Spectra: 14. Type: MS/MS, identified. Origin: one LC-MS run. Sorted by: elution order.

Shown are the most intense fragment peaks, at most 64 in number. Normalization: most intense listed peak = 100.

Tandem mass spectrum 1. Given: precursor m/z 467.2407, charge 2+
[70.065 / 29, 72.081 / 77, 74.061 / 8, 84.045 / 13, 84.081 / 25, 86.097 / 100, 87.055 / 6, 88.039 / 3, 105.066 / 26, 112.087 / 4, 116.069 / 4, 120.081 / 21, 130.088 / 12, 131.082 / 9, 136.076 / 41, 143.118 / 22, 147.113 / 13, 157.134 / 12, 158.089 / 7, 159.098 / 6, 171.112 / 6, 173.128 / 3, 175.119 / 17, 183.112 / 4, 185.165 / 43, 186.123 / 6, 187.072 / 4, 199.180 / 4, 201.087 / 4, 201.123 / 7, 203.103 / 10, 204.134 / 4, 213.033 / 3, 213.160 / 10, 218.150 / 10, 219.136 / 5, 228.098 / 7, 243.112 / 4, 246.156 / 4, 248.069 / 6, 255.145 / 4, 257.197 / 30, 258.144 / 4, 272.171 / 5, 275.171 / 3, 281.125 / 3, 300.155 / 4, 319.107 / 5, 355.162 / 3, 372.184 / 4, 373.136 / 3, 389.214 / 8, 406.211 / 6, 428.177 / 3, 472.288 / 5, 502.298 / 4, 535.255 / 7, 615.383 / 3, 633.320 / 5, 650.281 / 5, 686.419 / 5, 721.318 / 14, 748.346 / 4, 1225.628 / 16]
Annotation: 147.11 -> y1, 218.15 -> y2, 406.21 -> y4, 535.26 -> y5, 650.28 -> y6, 721.32 -> y7, 213.16 -> b2, 130.09 -> y1-17, 201.12 -> y2-17, 185.17 -> a2, 187.07 -> int AD, 300.16 -> int LAD, 373.14 -> int ADEG, 72.08 -> imm(V), 84.05 -> imm(E-18), 84.08 -> imm(K-17), 86.10 -> imm(L/I), 88.04 -> imm(D)
Best hit: VLADEGMAK (prob. 99%)
Share of listed intensity explained: 47%
Probable second peptide in the scan: SC[Carbamidomethyl]ALINQK, 2+, precursor 467.24. Ions: 248.07 -> b2, 275.17 -> y2, 319.11 -> b3, 389.21 -> y3, 502.30 -> y4, 615.38 -> y5, 686.42 -> y6

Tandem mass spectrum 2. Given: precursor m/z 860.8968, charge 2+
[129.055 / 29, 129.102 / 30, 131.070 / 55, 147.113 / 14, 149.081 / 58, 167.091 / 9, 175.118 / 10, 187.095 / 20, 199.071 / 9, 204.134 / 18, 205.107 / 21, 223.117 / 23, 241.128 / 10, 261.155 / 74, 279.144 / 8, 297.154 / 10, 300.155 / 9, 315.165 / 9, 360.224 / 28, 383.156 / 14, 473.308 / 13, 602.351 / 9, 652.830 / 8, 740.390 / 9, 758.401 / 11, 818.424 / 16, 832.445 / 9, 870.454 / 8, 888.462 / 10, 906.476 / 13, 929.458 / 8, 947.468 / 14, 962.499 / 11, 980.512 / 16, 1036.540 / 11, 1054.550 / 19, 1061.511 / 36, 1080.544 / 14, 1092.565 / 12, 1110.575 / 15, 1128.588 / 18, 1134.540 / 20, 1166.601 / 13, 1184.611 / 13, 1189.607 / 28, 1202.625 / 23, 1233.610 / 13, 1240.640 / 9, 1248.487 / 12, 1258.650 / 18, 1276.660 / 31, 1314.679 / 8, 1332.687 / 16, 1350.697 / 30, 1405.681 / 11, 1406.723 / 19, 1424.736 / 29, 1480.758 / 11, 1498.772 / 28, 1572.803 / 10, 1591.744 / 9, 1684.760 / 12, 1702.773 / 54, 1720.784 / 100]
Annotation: 147.11 -> y1, 204.13 -> y2, 261.16 -> y3, 360.22 -> y4, 473.31 -> y5, 602.35 -> y6, 818.42 -> y8, 947.47 -> y9, 1061.51 -> y10, 1189.61 -> y11, 1405.68 -> y13, 1591.74 -> y15, 1248.49 -> b11, 129.10 -> y1-18, 929.46 -> y9-18, 1720.78 -> precursor
Best hit: EGESEKNESEELVGGK (prob. 99%)
Share of listed intensity explained: 34%

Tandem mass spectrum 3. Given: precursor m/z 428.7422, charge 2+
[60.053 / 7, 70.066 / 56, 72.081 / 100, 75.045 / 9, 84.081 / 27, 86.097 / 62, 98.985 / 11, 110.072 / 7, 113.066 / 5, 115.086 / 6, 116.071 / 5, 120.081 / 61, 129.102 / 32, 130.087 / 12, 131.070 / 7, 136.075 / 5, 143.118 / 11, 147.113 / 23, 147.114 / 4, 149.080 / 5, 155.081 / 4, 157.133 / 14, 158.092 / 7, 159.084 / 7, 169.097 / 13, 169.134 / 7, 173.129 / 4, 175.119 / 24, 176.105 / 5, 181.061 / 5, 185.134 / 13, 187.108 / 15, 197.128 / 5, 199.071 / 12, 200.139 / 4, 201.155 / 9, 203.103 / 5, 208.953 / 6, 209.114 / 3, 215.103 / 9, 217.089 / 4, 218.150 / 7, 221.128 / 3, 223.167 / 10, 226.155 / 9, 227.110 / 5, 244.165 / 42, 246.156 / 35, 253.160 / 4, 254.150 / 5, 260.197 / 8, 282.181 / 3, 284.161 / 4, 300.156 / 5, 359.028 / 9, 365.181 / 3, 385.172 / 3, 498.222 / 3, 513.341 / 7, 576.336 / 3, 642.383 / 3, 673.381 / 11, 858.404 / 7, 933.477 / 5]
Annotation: 147.11 -> y1, 260.20 -> y2, 513.34 -> y5, 642.38 -> y6, 215.10 -> b2, 498.22 -> b5, 129.10 -> y1-18, 130.09 -> y1-17, 187.11 -> a2, 254.15 -> int GPV, 70.07 -> imm(P), 72.08 -> imm(V), 84.08 -> imm(K-17), 86.10 -> imm(L/I)
Best hit: VDEGPVLK (prob. 98%)
Share of listed intensity explained: 44%

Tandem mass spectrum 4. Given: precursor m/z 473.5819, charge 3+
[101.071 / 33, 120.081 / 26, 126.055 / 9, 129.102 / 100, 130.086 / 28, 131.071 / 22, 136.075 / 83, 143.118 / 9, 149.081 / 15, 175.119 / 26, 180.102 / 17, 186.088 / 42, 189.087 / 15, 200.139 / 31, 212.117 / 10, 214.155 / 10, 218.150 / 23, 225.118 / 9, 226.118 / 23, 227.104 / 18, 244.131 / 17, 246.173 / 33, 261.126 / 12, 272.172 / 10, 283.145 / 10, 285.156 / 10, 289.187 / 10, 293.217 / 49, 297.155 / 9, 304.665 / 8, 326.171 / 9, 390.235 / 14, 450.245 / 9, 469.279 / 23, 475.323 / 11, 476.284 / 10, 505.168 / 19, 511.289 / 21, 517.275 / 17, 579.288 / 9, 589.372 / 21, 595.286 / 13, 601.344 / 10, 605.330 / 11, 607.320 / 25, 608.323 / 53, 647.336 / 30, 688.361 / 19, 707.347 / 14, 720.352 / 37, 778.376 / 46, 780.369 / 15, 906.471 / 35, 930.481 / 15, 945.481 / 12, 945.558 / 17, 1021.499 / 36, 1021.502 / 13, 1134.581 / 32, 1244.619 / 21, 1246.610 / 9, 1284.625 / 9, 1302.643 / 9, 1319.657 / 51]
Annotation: 218.15 -> y2, 289.19 -> y3, 390.24 -> y4, 647.34 -> y6, 778.38 -> y7, 906.47 -> y8, 1021.50 -> y9, 1134.58 -> y10, 1319.66 -> y12, 285.16 -> b3, 130.09 -> y1-17, 200.14 -> y2-18, 1244.62 -> y11-18, 1302.64 -> y12-17, 129.10 -> a2, 226.12 -> int TAA-18, 244.13 -> int TAA, 101.07 -> imm(Q)
Best hit: VGQIDKMEQTAAK (prob. 99%)
Share of listed intensity explained: 39%

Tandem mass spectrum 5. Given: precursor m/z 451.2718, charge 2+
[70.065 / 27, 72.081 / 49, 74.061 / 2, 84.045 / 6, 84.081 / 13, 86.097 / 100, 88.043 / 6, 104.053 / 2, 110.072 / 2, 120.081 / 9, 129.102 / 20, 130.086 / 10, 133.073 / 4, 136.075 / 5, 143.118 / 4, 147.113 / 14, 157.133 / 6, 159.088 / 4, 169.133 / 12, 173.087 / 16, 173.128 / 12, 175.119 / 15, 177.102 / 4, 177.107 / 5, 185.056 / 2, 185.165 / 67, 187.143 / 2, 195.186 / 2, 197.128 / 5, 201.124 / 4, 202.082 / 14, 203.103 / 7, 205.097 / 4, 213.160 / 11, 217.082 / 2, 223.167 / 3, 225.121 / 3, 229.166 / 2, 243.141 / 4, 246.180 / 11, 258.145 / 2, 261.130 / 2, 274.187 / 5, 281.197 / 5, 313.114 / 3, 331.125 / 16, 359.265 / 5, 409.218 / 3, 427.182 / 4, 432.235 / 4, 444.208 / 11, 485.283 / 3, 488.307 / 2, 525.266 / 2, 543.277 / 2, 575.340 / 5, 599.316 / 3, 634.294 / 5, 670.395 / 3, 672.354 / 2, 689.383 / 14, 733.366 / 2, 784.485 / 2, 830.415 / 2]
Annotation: 147.11 -> y1, 246.18 -> y2, 359.27 -> y3, 488.31 -> y4, 575.34 -> y5, 689.38 -> y6, 213.16 -> b2, 543.28 -> b5, 129.10 -> y1-18, 130.09 -> y1-17, 672.35 -> y6-17, 525.27 -> b5-18, 185.17 -> a2, 202.08 -> int NS, 217.08 -> int SE, 313.11 -> int NSE-18, 331.13 -> int NSE, 444.21 -> int NSEL, 72.08 -> imm(V), 84.05 -> imm(E-18), 84.08 -> imm(K-17), 86.10 -> imm(L/I)
Best hit: LVNSELVK (prob. 99%)
Share of listed intensity explained: 64%

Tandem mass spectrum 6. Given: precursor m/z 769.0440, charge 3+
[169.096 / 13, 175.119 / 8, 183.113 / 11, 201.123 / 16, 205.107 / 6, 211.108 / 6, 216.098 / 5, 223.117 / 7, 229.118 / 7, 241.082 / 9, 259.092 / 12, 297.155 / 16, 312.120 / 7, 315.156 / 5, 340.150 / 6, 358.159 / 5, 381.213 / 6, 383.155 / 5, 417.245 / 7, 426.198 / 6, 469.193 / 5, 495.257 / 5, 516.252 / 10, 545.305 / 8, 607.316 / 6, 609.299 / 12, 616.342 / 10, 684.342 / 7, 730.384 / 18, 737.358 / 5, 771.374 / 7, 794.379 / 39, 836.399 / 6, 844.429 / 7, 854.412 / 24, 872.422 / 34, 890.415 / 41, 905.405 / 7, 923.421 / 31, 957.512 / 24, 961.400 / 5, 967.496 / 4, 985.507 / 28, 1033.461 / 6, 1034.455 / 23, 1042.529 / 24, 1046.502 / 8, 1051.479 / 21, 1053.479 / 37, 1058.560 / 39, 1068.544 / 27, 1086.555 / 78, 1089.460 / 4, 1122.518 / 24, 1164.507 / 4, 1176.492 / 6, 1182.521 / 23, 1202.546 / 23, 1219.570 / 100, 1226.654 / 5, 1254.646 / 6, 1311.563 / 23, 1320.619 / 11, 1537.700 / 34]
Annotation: 381.21 -> y3, 495.26 -> y4, 609.30 -> y5, 737.36 -> y6, 794.38 -> y7, 923.42 -> y8, 1051.48 -> y9, 1122.52 -> y10, 1219.57 -> y11, 1320.62 -> y12, 516.25 -> b5, 684.34 -> b7, 771.37 -> b8, 872.42 -> b9, 985.51 -> b10, 1086.56 -> b11, 1254.65 -> b13, 905.41 -> y8-18, 1033.46 -> y9-18, 1034.46 -> y9-17, 1202.55 -> y11-17, 854.41 -> b9-18, 967.50 -> b10-18, 1068.54 -> b11-18, 844.43 -> a9, 957.51 -> a10, 1058.56 -> a11, 1226.65 -> a13, 169.10 -> int PA, 297.16 -> int PAQ, 426.20 -> int PAQE
Best hit: SSANRPASTLTPAQEGQNNSFK (prob. 99%)
Share of listed intensity explained: 63%

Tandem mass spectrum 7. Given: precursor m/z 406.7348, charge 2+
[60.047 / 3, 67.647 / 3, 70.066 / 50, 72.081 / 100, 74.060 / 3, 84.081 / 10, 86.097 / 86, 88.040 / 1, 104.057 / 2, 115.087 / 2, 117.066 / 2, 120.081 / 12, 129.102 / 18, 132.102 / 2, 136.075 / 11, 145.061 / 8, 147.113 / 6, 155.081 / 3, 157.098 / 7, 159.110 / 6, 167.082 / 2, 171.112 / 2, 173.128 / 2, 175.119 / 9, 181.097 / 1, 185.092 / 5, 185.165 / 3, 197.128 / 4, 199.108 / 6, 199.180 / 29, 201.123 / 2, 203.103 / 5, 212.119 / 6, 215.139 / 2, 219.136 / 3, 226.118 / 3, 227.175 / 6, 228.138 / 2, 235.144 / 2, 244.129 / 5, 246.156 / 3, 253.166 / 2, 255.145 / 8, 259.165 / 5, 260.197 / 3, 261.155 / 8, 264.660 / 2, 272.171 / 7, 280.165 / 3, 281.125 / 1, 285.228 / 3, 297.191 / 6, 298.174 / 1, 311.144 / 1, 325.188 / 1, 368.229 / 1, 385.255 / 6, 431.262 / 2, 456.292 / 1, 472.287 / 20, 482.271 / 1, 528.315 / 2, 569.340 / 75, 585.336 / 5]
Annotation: 175.12 -> y1, 272.17 -> y2, 385.26 -> y3, 472.29 -> y4, 569.34 -> y5, 145.06 -> b2, 244.13 -> b3, 255.15 -> y2-17, 368.23 -> y3-17, 226.12 -> b3-18, 117.07 -> a2, 129.10 -> int GV-28, 157.10 -> int GV, 167.08 -> int PS-18, 173.13 -> int SL-28, 185.09 -> int PS, 197.13 -> int VP, 201.12 -> int SL, 280.17 -> int PSL-18, 298.17 -> int PSL, 70.07 -> imm(P), 72.08 -> imm(V), 86.10 -> imm(L/I)
Best hit: SGVPSLPR (prob. 99%)
Share of listed intensity explained: 71%

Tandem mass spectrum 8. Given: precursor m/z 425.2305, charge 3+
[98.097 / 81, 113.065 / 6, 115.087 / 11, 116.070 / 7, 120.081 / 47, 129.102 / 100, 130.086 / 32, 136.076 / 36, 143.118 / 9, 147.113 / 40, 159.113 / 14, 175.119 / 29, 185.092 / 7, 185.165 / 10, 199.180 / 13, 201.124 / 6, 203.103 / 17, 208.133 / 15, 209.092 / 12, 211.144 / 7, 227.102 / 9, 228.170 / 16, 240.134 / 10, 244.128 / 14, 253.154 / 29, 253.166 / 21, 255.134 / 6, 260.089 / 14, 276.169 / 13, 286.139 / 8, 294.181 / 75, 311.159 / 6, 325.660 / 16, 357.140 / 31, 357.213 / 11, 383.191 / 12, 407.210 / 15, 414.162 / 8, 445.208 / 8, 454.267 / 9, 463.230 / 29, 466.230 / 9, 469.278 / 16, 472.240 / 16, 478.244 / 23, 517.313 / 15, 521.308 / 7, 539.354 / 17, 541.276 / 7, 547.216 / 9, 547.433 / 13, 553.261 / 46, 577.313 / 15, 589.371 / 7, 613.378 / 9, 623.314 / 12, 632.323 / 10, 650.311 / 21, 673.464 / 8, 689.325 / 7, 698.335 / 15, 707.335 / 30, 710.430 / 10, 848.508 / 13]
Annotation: 147.11 -> y1, 294.18 -> y2, 466.23 -> y4, 553.26 -> y5, 650.31 -> y6, 325.66 -> y6^2+, 707.34 -> y7, 228.17 -> b2, 357.21 -> b3, 454.27 -> b4, 129.10 -> y1-18, 130.09 -> y1-17, 276.17 -> y2-18, 689.33 -> y7-18, 211.14 -> b2-17, 260.09 -> int SGD, 357.14 -> int PSGD, 120.08 -> imm(F)
Best hit: VKEPLGPSGDFK (prob. 99%)
Share of listed intensity explained: 44%

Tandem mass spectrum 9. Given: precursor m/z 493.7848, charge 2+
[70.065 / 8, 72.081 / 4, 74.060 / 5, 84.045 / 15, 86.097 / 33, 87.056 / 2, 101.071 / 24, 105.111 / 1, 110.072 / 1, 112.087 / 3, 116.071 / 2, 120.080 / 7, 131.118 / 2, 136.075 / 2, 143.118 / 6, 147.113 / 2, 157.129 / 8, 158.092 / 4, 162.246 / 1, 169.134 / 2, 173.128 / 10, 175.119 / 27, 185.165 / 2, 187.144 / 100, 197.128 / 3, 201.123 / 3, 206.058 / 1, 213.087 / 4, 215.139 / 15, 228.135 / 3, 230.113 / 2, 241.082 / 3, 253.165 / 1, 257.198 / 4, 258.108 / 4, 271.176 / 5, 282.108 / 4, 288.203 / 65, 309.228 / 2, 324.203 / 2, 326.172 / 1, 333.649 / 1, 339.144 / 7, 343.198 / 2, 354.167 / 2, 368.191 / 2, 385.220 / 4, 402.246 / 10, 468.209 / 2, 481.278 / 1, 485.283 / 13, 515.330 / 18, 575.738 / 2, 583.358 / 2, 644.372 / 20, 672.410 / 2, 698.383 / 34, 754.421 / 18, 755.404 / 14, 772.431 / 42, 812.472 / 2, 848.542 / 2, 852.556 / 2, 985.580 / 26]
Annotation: 175.12 -> y1, 288.20 -> y2, 402.25 -> y3, 515.33 -> y4, 644.37 -> y5, 772.43 -> y6, 215.14 -> b2, 343.20 -> b3, 158.09 -> y1-17, 271.18 -> y2-17, 385.22 -> y3-17, 754.42 -> y6-18, 755.40 -> y6-17, 197.13 -> b2-18, 326.17 -> b3-17, 74.06 -> a1, 187.14 -> a2, 228.14 -> int LN, 230.11 -> int QE-28, 258.11 -> int QE, 84.05 -> imm(E-18), 86.10 -> imm(L/I), 87.06 -> imm(N), 101.07 -> imm(Q), 112.09 -> imm(R-17)
Best hit: TLQELNLR (prob. 99%)
Share of listed intensity explained: 71%

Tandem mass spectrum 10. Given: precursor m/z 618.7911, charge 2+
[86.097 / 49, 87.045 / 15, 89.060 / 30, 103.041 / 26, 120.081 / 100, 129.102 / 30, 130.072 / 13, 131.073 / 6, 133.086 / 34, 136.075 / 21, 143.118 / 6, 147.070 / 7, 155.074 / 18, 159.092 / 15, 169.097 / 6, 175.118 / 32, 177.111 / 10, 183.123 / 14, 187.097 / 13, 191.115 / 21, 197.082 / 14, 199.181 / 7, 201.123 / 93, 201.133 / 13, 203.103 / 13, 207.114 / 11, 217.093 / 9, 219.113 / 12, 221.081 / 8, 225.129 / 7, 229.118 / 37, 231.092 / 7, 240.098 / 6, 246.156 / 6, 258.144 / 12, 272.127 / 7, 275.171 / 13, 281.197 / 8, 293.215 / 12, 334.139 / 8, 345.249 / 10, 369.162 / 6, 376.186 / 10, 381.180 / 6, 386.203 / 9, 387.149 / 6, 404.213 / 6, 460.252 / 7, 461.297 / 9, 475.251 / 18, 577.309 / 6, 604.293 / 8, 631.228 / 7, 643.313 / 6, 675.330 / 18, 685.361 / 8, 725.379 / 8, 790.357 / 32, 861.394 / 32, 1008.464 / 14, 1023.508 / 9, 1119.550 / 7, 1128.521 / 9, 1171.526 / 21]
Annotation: 275.17 -> y2, 404.21 -> y3, 475.25 -> y4, 604.29 -> y5, 675.33 -> y6, 790.36 -> y7, 861.39 -> y8, 1008.46 -> y9, 229.12 -> b2, 376.19 -> b3, 129.10 -> y1-18, 258.14 -> y2-17, 386.20 -> y3-18, 201.12 -> a2, 219.11 -> int FA, 334.14 -> int FAD, 387.15 -> int ADAE, 86.10 -> imm(L/I), 120.08 -> imm(F)
Best hit: DLFADAEAEQK (prob. 99%)
Share of listed intensity explained: 49%

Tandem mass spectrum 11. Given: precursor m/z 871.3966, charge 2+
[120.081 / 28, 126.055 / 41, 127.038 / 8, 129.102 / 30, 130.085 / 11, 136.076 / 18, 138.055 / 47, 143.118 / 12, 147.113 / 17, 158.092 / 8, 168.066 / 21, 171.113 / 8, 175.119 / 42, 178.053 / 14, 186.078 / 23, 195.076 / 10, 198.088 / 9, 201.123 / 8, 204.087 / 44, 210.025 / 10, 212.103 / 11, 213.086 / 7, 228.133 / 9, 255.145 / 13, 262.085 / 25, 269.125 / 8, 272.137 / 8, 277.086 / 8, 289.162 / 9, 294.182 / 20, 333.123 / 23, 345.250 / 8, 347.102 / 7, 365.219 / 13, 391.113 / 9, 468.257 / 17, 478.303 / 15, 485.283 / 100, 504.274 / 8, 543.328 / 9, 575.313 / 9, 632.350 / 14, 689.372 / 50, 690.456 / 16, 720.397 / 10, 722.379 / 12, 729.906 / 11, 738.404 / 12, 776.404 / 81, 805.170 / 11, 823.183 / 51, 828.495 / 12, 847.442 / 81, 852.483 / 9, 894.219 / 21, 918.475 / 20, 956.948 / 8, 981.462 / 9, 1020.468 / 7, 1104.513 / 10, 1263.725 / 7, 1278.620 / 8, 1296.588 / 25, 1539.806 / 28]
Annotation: 147.11 -> y1, 504.27 -> y5, 575.31 -> y6, 722.38 -> y7, 1296.59 -> y12, 262.09 -> b2, 333.12 -> b3, 129.10 -> y1-18, 130.09 -> y1-17, 198.09 -> b2-64, 269.13 -> b3-64, 120.08 -> imm(F)
Best hit: M[Oxidation]NAIDEAC[Carbamidomethyl]VFAGTAQK (prob. 90%)
Share of listed intensity explained: 16%

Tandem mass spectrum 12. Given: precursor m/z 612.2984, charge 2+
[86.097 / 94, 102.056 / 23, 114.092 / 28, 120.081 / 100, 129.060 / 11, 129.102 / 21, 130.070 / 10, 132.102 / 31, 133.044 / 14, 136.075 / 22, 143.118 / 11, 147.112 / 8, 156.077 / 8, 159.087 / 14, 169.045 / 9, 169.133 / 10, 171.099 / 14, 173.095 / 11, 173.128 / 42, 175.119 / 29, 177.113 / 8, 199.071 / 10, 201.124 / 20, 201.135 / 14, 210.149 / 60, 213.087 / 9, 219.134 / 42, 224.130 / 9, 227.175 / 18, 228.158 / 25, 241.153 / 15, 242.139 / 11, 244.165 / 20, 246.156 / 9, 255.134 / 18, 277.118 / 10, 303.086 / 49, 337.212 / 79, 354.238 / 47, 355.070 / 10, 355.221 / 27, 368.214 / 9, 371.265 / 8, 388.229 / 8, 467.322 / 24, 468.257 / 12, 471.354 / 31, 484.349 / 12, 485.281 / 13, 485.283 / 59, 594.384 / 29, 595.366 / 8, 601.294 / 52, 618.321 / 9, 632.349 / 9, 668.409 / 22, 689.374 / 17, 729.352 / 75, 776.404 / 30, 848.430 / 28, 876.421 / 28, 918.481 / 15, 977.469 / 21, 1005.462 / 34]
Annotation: 132.10 -> y1, 219.13 -> y2, 601.29 -> b5, 729.35 -> b6, 876.42 -> b7, 1005.46 -> b8, 114.09 -> y1-18, 201.12 -> y2-18, 468.26 -> b4-18, 848.43 -> a7, 977.47 -> a8, 86.10 -> imm(L/I), 102.06 -> imm(E), 120.08 -> imm(F)
Best hit: RSIEDQFESI (prob. 99%)
Share of listed intensity explained: 37%

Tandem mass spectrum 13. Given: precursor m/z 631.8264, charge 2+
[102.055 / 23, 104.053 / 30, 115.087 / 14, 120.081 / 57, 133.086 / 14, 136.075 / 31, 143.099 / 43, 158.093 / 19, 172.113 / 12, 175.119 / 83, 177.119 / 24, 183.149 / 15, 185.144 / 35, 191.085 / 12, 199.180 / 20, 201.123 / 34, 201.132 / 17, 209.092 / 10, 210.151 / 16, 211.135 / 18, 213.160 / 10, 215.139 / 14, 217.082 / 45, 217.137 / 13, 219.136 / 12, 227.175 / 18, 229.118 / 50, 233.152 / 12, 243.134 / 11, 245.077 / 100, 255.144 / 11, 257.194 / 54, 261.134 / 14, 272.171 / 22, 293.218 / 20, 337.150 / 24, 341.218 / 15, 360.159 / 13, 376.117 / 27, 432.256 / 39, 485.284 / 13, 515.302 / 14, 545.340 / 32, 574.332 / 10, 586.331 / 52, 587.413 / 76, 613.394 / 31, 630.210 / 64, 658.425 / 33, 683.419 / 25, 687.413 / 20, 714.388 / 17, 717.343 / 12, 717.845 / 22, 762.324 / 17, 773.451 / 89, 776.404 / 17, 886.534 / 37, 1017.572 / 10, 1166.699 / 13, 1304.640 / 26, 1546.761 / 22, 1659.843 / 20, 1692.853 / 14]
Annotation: 175.12 -> y1, 432.26 -> y4, 545.34 -> y5, 658.43 -> y6, 773.45 -> y7, 886.53 -> y8, 1017.57 -> y9, 245.08 -> b2, 376.12 -> b3, 158.09 -> y1-17, 217.08 -> a2, 360.16 -> int MID, 102.06 -> imm(E), 104.05 -> imm(M)
Best hit: DEMIDIIGVTR as its M+1 isotope (prob. 90%)
Share of listed intensity explained: 33%

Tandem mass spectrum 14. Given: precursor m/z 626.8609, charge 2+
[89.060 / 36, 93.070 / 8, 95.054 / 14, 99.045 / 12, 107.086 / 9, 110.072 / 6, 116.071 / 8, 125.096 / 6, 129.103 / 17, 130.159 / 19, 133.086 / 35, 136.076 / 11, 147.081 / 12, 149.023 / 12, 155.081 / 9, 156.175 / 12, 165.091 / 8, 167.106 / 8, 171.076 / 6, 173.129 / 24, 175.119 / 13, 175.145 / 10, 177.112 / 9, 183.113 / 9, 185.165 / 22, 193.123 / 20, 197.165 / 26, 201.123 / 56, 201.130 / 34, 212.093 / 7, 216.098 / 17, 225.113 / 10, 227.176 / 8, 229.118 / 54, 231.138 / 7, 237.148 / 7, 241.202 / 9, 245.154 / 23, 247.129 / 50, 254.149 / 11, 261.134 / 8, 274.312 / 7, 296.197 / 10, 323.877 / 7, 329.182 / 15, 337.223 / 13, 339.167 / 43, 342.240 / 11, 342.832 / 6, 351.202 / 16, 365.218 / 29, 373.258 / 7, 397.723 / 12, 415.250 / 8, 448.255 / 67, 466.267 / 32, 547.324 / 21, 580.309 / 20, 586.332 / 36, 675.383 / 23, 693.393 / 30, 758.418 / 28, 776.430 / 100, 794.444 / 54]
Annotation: 247.13 -> y2, 216.10 -> b2, 329.18 -> b3, 580.31 -> b6, 693.39 -> b7, 794.44 -> b8, 229.12 -> y2-18, 675.38 -> b7-18, 776.43 -> b8-18, 365.22 -> int LPPG, 466.27 -> int PPGLT
Best hit: QSLPPGLTVLDL (prob. 99%)
Share of listed intensity explained: 33%

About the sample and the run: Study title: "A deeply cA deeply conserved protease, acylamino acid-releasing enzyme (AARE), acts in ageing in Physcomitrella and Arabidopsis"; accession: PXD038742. Sample conditions: organism: Physcomitrella patens. Digestion of the proteins employed trypsin. Analysis was carried out on Q Exactive.